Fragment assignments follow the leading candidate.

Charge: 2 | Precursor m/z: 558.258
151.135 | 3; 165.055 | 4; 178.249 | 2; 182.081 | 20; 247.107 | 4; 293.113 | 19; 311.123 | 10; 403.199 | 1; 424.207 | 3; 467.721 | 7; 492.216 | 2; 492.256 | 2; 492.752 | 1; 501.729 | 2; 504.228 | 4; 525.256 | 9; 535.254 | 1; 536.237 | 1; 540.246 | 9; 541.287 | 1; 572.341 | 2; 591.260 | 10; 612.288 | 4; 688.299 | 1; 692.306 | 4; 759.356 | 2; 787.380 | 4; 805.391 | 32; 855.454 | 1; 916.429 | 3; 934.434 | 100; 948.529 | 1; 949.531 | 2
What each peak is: 182.081: y1, 293.113: y2-H2O, 311.123: y2, 424.207: y3, 504.228: b4, 525.256: y4, 591.260: b5, 612.288: y5, 692.306: b6, 759.356: y6, 787.380: b7-H2O, 805.391: b7, 916.429: b8-H2O, 934.434: b8
Hits:
#1 MPQFSTIEY (0.98)
Modifications: none
Calculated mass: 1114.5005 Da
Matched intensity: 83%
Cleavages seen: 6 of 8
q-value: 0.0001
Source protein: Protein transport protein Sec23B (SEC23B, Q15437)
Taxon: Homo sapiens
Stretches of unproven order: M1-Q3

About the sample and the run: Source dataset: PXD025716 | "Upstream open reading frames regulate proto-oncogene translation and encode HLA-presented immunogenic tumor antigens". Sample from Homo sapiens. Experimental condition: material: CD34-enriched hematopoietic progenitor cells from mobilized blood; clinical group: benign (no hematological malignancy); extract: HLA class I peptides (W6/32 immunoaffinity); method: nano-LC-MS/MS, Orbitrap Fusion Lumos, CID, positive. Protease digestion: not performed. MS/MS fragmentation: CID.